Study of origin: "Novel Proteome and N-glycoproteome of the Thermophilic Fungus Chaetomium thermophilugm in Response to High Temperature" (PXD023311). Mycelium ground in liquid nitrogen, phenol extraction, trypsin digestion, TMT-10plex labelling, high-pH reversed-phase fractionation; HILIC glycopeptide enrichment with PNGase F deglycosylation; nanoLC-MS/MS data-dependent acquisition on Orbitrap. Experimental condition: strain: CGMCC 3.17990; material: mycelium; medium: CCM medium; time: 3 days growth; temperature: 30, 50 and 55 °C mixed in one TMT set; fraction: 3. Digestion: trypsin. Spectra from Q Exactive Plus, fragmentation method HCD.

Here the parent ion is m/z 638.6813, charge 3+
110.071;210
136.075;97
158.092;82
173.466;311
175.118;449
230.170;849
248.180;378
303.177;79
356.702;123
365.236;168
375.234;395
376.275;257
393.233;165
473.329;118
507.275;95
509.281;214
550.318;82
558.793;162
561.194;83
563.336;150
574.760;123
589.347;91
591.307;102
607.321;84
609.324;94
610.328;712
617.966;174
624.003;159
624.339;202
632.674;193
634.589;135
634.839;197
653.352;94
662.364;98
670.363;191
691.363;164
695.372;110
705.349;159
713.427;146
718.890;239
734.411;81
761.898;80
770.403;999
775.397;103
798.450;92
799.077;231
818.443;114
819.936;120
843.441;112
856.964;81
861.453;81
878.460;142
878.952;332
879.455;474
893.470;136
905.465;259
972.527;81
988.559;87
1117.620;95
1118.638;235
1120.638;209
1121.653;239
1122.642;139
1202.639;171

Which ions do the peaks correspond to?
y1 175.118
y3 375.234
y5 591.307
y6 705.349
y8 905.465
y11 1202.639
b1 393.233
b3(2+) 356.702
b9(2+) 662.364
b11(2+) 770.403
b12(2+) 819.936
y1-17 158.092
b3-17 695.372
b5-17 893.470
b13-18(2+) 861.453
a1 365.236
prec-18(3+) 632.674
imm Y 136.075
cleaved tag 230.170

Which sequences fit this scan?
(tmt)-YYRPTVSINTDVTR - firm, 99%

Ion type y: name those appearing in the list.
y1, y3, y5, y6, y8 and y11.

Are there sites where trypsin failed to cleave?
Zero missed sites.

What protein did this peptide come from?
DUF8035 domain-containing protein (CTHT_0013990, G0S1L1, Chaetomium thermophilum), residues 237 to 250.